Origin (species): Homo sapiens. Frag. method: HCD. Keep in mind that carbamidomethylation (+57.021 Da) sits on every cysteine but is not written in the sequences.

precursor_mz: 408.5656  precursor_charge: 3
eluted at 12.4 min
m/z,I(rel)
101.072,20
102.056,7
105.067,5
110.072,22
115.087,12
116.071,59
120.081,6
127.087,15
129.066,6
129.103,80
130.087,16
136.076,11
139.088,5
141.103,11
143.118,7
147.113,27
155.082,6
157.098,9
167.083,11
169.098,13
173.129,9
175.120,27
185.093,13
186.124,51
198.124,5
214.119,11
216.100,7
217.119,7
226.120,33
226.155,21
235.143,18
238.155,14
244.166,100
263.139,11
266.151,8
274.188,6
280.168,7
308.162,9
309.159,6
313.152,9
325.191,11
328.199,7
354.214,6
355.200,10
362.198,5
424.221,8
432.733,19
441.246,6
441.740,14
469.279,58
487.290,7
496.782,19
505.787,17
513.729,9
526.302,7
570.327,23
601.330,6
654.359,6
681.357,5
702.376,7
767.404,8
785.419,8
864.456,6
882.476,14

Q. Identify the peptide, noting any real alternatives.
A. NVKPSQTPQPK
Conf.: 99%
Other candidates: none in contention

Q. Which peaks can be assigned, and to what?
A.
y2	244.166
y1-H2O	129.103
y4	469.279
a2	186.124
internal PQ	226.120
y1	147.113
y5	570.327
y2-H2O	226.155
imm Q	101.072
y9-H2O^2	496.782
y8-H2O^2	432.733
y4^2	235.143
y9^2	505.787
y1-NH3	130.087
y8	882.476
y8^2	441.740
internal PS	185.093
b2	214.119
b3-NH3	325.191
internal PS-H2O	167.083
y3-NH3	355.200
internal PS-CO	157.098
internal PSQ	313.152
internal TPQP	424.221
y7	785.419
y7-H2O	767.404
internal SQ	216.100
b5	526.302
b6	654.359
internal KPSQ	441.246
y3-H2O	354.214
y8-H2O	864.456
internal PQ-CO	198.124
y6-NH3	681.357

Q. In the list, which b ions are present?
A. b2, b5 and b6.

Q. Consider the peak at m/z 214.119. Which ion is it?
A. For m/z 214.119, the assignment is b2: the first 2 residues (NV), charge 1+.

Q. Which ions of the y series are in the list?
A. y1, y2, y4, y5, y7, y8 and y9.

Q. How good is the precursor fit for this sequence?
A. Error +6.5 ppm vs. calculated m/z 408.5629.